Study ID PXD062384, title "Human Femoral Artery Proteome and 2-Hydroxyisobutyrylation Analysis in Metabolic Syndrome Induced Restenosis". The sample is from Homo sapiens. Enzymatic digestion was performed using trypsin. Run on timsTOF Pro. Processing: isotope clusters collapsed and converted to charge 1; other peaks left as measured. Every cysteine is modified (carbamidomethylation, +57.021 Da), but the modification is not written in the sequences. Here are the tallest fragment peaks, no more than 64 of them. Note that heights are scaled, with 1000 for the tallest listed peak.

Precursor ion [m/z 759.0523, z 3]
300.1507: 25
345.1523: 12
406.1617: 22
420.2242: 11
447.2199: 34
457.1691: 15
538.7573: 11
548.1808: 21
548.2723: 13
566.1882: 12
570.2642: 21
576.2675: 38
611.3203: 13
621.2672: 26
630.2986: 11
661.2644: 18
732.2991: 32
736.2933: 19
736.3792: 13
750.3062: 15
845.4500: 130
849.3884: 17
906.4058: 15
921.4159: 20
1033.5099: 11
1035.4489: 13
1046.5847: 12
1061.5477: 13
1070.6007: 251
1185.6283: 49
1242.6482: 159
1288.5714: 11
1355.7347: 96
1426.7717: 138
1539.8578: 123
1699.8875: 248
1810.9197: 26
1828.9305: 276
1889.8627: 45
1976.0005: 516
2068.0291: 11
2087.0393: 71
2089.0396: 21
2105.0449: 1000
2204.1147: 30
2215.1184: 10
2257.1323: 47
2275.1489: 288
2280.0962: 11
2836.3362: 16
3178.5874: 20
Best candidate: AVEFECLALGDPKPQVTWSK (very strong)
Elemental formula: C103H159N25O31S | Monoisotopic mass: 2274.1355 Da | Mass error: -0.2 ppm | From protein: Basement membrane-specific heparan sulfate proteoglycan core protein (HSPG2, P98160) | Position in protein: 3505-3524 | Taxon: Homo sapiens | Measured neutral mass: 2274.135 Da | Peptide ends: one end was not made by the enzyme | Residues whose order the peaks leave open: P12-K13, P14-T17, W18-K20
Peak annotations:
300.1507: 25 = ?
345.1523: 12 = ?
406.1617: 22 = internal EFE
420.2242: 11 = y3
447.2199: 34 = b4
457.1691: 15 = ?
538.7573: 11 = ?
548.1808: 21 = ?
548.2723: 13 = a5
566.1882: 12 = ?
570.2642: 21 = ?
576.2675: 38 = b5
611.3203: 13 = ?
621.2672: 26 = ?
630.2986: 11 = ?
661.2644: 18 = ?
732.2991: 32 = ?
736.2933: 19 = b6
736.3792: 13 = ?
750.3062: 15 = ?
845.4500: 130 = y7
849.3884: 17 = b7
906.4058: 15 = ?
921.4159: 20 = ?
1033.5099: 11 = b9
1035.4489: 13 = ?
1046.5847: 12 = ?
1061.5477: 13 = ?
1070.6007: 251 = y9
1185.6283: 49 = y10
1242.6482: 159 = y11
1288.5714: 11 = ?
1355.7347: 96 = y12
1426.7717: 138 = y13
1539.8578: 123 = y14
1699.8875: 248 = y15
1810.9197: 26 = y16-H2O
1828.9305: 276 = y16
1889.8627: 45 = ?
1976.0005: 516 = y17
2068.0291: 11 = ?
2087.0393: 71 = y18-H2O
2089.0396: 21 = ?
2105.0449: 1000 = y18
2204.1147: 30 = y19
2215.1184: 10 = ?
2257.1323: 47 = ?
2275.1489: 288 = precursor
2280.0962: 11 = ?
2836.3362: 16 = ?
3178.5874: 20 = ?